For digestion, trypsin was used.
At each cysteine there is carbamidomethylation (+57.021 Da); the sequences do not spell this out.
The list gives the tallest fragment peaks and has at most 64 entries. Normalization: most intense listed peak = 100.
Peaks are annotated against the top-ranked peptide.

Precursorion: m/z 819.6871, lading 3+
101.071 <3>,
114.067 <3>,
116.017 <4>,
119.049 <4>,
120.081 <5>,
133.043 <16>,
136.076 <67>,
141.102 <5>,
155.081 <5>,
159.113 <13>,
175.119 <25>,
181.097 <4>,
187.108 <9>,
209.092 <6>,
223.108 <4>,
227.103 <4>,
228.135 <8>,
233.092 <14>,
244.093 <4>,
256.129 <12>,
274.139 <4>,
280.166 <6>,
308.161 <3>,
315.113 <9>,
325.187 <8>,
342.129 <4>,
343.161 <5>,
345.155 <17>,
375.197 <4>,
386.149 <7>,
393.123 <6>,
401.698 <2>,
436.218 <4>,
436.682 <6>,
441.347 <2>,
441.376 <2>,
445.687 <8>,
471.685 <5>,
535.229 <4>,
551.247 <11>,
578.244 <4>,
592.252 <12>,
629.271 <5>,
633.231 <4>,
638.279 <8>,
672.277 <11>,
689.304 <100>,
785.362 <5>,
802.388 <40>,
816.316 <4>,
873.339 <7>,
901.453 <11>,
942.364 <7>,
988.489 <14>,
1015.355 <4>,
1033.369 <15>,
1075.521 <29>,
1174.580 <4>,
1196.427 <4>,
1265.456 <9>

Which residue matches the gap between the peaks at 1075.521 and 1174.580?
Gap: 99.059 | Match: valine (V) | Residue mass: 99.068

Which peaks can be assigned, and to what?
y_1 +R = 175.119 | y_3 +AE = 375.197 | y_4 +C = 535.229 | y_5 +G = 592.252 | y_6 +P = 689.304 | y_6²⁺ = 345.155 | y_7 +L = 802.388 | y_7²⁺ = 401.698 | y_8 +V = 901.453 | y_9 +S = 988.489 | y_10 +S = 1075.521 | y_11 +V = 1174.580 | b_2 +EP = 227.103 | b_7 = 816.316 | b_8 +G = 873.339 | b_9 +C = 1033.369 | b_10 +Y = 1196.427 | y_6-NH3 = 672.277 | y_7-NH3 = 785.362 | b_2-H2O = 209.092 | b_3-H2O = 308.161 | b_4-H2O = 436.218 | b_5-H2O = 551.247 | b_6-H2O = 638.279 | b_9-H2O = 1015.355 | b_11-H2O = 1265.456 | int PG = 155.081 | int SV-CO = 159.113 | int SV = 187.108 | int VQ = 228.135 | int QD = 244.093 | int SVS-H2O = 256.129 | int SVS = 274.139 | int PGC = 315.113 | int PVQ = 325.187 | int VQD = 343.161 | int PGCA = 386.149 | immonium Q = 101.071 | immonium C(cam) = 133.043 | immonium Y = 136.076

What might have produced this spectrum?
EPVQDSCGCYSVSSVLPGCAER
Conf.: 0.99
Lower-ranked matches: none close

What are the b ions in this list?
b2, b7, b8, b9 and b10.

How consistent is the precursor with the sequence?
We calculate m/z 819.6875, so the error is -0.5 ppm.